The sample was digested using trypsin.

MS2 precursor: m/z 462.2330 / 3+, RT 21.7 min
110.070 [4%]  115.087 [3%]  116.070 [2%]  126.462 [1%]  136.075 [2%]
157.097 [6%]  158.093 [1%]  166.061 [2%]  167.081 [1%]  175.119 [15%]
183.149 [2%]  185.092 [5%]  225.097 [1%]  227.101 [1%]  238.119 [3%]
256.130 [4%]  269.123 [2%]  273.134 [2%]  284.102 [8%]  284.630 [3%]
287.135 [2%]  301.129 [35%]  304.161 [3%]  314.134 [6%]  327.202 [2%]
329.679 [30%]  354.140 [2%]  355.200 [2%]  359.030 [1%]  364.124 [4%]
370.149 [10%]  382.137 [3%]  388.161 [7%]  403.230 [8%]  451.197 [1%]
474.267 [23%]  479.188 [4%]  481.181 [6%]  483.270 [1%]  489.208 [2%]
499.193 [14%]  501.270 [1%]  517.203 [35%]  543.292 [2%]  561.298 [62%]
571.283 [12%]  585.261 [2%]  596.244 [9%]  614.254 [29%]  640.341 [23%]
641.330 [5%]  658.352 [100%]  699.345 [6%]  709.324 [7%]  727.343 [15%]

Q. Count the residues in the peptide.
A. Residues: 12.

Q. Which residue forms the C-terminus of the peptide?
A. Arginine (R).

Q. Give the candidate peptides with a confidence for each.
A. YHSEPLPSAVER
Confidence in the match: firm
Could also be: none

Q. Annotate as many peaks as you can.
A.
110.070	H immonium
136.075	Y immonium
157.097	internal PS-CO
158.093	y1-NH3
167.081	internal PS-H2O
175.119	y1
185.092	internal PS
225.097	internal HS
227.101	internal EP
238.119	internal PSA-H2O
256.130	internal PSA
273.134	a2
287.135	y2-NH3
301.129	b2
304.161	y2
314.134	internal SEP
329.679	y6²⁺
354.140	internal HSE
355.200	internal PSAV
370.149	b3-H2O
388.161	b3
403.230	y3
451.197	internal HSEP
474.267	y4
489.208	a4
499.193	b4-H2O
517.203	b4
543.292	y5-H2O
561.298	y5
596.244	b5-H2O
614.254	b5
640.341	y6-H2O
641.330	y6-NH3
658.352	y6
699.345	a6
709.324	b6-H2O
727.343	b6

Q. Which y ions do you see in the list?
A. y1, y2, y3, y4, y5 and y6.

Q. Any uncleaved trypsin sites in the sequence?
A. Zero missed sites.